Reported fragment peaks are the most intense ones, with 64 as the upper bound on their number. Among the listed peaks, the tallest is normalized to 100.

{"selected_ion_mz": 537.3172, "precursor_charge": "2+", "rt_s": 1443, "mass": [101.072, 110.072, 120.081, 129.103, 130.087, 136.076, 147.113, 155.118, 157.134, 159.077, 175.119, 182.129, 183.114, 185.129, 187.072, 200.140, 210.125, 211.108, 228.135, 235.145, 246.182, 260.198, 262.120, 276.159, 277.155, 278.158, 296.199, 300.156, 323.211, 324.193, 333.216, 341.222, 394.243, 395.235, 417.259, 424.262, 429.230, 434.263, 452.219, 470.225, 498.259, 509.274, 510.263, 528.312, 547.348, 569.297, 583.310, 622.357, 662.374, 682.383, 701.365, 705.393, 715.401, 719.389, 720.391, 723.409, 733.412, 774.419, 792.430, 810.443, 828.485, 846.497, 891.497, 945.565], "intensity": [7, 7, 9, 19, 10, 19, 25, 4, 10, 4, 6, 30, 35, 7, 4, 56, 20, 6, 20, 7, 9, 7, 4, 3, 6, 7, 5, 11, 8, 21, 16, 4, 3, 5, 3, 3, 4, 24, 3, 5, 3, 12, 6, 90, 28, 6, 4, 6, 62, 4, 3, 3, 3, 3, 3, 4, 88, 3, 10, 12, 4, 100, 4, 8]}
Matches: {"QVLADITSVK": "very high, 99%"}
Modified residues: none
Chemical formula: C47H84N12O16
Theoretical neutral mass: 1072.6128 Da
Precursor mass error: +6.5 ppm
Backbone bonds with an ion: 9 of 9
From protein: Prephenate dehydrogenase (DVU_0464, Q72EV4)
Protein positions: 73-82
Assigned peaks: 101.072: a1, 129.103: y1-H2O, 130.087: y1-NH3, 147.113: y1, 157.134: int. LA-CO, 159.077: int. AD-CO, 185.129: int. LA, 187.072: int. AD, 200.140: a2, 210.125: b2-H2O, 211.108: b2-NH3, 228.135: b2, 246.182: y2, 300.156: int. LAD, 323.211: b3-H2O, 324.193: b3-NH3, 333.216: y3, 341.222: b3, 394.243: b4-H2O, 395.235: b4-NH3, 434.263: y4, 509.274: b5-H2O, 510.263: b5-NH3, 528.312: p-H2O++, 547.348: y5, 622.357: b6-H2O, 662.374: y6, 715.401: y7-H2O, 723.409: b7-H2O, 733.412: y7, 810.443: b8-H2O, 828.485: y8-H2O, 846.497: y8, 945.565: y9

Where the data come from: Organisms in this study: Nitratidesulfovibrio vulgaris str. Hildenborough and Methanococcus maripaludis S2. The sample: material: whole cells; medium: CCMA medium, anaerobic, 37 °C; time: stationary phase. Proteolysis was carried out with trypsin. The measurements used Orbitrap Exploris 480 as the mass spectrometer and HCD for fragmentation.